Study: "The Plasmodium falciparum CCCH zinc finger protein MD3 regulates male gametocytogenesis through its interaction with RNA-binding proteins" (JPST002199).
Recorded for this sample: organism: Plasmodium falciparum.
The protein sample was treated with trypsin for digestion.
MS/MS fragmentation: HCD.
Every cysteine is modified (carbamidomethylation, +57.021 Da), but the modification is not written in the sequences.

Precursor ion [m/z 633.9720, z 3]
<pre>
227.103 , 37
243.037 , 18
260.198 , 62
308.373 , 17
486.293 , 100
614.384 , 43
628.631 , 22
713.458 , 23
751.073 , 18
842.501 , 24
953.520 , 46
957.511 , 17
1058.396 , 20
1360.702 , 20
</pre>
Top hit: KENNNNNDDEVKPELK (confidence 0.90)
PTMs: none
Monoisotopic mass: 1898.8970 Da
Intensity explained: 62%
Backbone bonds with an ion: 5 of 15
Measured neutral mass: 1898.894 Da
Residues the ladder does not order: K1-D9, P13-E14, L15-K16
Ion assignments: int. PE 227.10, y(2) 260.20, y(4) 486.29, y(5) 614.38, y(6) 713.46, y(7) 842.50